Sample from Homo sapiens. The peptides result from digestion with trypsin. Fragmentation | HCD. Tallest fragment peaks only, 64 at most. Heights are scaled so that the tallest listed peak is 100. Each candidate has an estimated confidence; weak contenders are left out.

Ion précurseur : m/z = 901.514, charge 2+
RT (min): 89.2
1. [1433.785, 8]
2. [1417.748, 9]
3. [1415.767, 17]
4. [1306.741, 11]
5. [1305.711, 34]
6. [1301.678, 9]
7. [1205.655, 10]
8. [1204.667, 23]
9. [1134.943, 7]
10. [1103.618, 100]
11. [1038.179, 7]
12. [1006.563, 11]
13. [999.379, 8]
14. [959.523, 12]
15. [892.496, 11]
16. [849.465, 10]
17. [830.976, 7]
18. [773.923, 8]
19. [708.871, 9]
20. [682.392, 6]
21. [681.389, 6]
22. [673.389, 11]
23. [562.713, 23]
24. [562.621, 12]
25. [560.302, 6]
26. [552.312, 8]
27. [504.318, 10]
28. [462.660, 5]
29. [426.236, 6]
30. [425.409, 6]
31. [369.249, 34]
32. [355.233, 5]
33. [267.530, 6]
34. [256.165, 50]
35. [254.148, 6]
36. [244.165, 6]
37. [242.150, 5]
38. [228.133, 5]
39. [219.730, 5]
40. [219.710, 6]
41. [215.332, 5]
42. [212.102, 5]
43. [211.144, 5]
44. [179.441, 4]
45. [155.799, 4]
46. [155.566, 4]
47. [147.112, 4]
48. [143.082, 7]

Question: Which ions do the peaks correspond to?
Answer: 1103.618 -> y10 | 256.165 -> b2 | 1305.711 -> y12 | 369.249 -> b3 | 1204.667 -> y11 | 1415.767 -> y13-H2O | 673.389 -> y6 | 1006.563 -> y9 | 892.496 -> p-H2O^2 | 708.871 -> y13-NH3^2 | 773.923 -> y14^2 | 552.312 -> y10^2 | 1433.785 -> y13 | 143.082 -> b1 | 681.389 -> b6-H2O | 560.302 -> y5 | 242.150 -> internal LQ | 355.233 -> internal LLQ | 147.112 -> y1

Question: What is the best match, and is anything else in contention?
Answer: [Carbamyl]-VLLQTTPPHVIGQLDK
Match confidence: confident

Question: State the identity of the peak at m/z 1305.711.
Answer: At m/z 1305.711 the ion is y12, which denotes the last 12 residues (TTPPHVIGQLDK), charge 1+.

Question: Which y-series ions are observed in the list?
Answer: y1, y5, y6, y9, y10, y11, y12, y13 and y14.

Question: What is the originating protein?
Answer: Zinc transporter 6 (SLC30A6, Q6NXT4), residues 253 to 268.